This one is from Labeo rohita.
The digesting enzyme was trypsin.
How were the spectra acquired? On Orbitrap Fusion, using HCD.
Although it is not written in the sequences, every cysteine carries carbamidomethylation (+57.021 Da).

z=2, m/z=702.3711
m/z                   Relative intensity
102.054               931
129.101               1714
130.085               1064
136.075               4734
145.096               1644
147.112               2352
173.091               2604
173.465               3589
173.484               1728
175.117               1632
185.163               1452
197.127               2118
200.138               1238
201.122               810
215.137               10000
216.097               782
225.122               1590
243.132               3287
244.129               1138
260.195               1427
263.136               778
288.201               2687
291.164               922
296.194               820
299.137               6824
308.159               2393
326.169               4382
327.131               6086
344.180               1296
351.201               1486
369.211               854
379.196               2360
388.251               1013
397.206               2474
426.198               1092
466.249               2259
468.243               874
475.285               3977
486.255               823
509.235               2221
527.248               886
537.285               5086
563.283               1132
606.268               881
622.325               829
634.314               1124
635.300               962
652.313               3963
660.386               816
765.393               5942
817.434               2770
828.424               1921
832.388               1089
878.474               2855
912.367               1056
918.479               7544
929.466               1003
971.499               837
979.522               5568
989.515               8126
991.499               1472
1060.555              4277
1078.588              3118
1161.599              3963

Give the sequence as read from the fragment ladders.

Precursor (2+) at m/z 702.3711: neutral mass 1402.728 Da.

From the C-terminus, the y series, with water plus one proton (19.018) as its origin:
y1 147.112: +128.094 = K
y2 260.195: +113.083 = L/I
y3 388.251: +128.056 = Q
y4 475.285: +87.034 = S
y 817.434: +342.149 = a stretch that the mass alone does not identify
y 918.479: +101.045 = T
y 989.515: +71.036 = A
y 1060.555: +71.040 = A
y 1161.599: +101.044 = T
From: last y ion; to: whole peptide (MH+); difference: 242.14 = a gap that may be E + L/I, or K + N (this step gives no order)

The b series goes from the N-terminus, and its starting value is a proton (1.007):
b2 243.132: +242.125 = a gap that may be E + L/I, or K + N (this step gives no order)
b3 344.180: +101.048 = T
b5 486.255: +142.075 = tentatively A + A

That gives <gap 242.125>TAAT<gap 342.149>SQLK; these steps do not settle the rest. Mass does not tell L from I, so L stands for either.

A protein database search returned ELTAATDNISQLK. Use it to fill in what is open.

Gap 242.125 -> EL (242.127)
Gap 342.149 -> DNI (342.154)
The whole peptide comes to 1402.730 Da, against 1402.728 measured.

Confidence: near certain, 99%
Peaks accounted for: 102.054 a1, 129.101 y1-18, 130.085 y1-17, 145.096 TA-28 internal, 147.112 y1, 173.091 TA internal, 201.122 IS internal, 215.137 a2, 216.097 SQ internal, 225.122 b2-18, 243.132 b2, 244.129 TAA internal, 260.195 y2, 326.169 b3-18, 344.180 b3, 388.251 y3, 397.206 b4-18, 468.243 b5-18, 475.285 y4, 486.255 b5, 817.434 y7, 918.479 y8, 971.499 y9-18, 989.515 y9, 1060.555 y10, 1161.599 y11
Further peaks fit a co-eluting peptide: YYVTIIDAPGHR, 2+, precursor 702.87. Ions: 175.117 y1, 327.131 b2, 426.198 b3, 466.249 y4, 527.248 b4, 537.285 y5, 652.313 y6, 765.393 y7, 878.474 y8, 979.522 y9, 1078.588 y10